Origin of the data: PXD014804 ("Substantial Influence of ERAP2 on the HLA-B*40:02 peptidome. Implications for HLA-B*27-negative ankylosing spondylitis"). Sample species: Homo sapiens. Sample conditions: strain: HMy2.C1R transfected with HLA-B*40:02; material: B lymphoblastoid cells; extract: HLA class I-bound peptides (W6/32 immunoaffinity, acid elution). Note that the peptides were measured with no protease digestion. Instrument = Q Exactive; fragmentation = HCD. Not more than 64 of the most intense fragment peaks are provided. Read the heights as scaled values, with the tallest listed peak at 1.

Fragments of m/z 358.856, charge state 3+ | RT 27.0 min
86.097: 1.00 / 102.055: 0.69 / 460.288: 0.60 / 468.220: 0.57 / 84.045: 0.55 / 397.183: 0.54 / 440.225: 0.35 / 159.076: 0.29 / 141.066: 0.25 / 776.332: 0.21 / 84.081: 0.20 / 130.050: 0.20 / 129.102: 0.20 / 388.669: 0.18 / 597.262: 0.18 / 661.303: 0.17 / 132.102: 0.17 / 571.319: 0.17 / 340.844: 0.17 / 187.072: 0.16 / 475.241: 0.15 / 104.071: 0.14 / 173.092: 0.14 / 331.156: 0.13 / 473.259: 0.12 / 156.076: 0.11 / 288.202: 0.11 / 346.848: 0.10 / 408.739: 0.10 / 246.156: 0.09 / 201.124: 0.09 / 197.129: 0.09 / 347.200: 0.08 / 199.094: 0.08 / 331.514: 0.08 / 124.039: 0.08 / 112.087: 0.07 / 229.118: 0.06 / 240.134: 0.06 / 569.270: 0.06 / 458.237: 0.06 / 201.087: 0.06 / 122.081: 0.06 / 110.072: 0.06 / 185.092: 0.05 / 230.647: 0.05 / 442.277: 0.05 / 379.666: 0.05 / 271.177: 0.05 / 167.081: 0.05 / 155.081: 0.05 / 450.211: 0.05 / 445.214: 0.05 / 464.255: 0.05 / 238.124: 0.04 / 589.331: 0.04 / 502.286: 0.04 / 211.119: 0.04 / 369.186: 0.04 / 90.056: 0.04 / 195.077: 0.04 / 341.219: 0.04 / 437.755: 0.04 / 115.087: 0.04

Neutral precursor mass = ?
M = (m/z − 1.00728) × 3 = 1073.546 Da.

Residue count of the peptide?
9 amino acid residues.

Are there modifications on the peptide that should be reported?
No reportable modification.

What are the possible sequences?
#1 EERAETARL [99%]

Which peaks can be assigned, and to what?
84.05 [Imm-E-H2O], 86.10 [Imm-L/I], 102.06 [a1], 112.09 [Imm-R-NH3], 132.10 [y1], 155.08 [internal TA-H2O], 173.09 [internal TA], 199.09 [b3-H2O++], 201.09 [internal AE], 230.65 [y4++], 271.18 [y2-NH3], 288.20 [y2], 397.18 [b3-H2O], 408.74 [y7++], 442.28 [y4-H2O], 458.24 [internal RAET], 460.29 [y4], 464.26 [y8-H2O++], 468.22 [b4-H2O], 473.26 [y8++], 571.32 [y5-H2O], 589.33 [y5], 597.26 [b5-H2O]

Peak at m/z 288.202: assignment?
m/z 288.202 represents y2, namely the last 2 residues (RL), charge 1+.

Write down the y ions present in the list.
y1, y2, y4, y5, y7 and y8.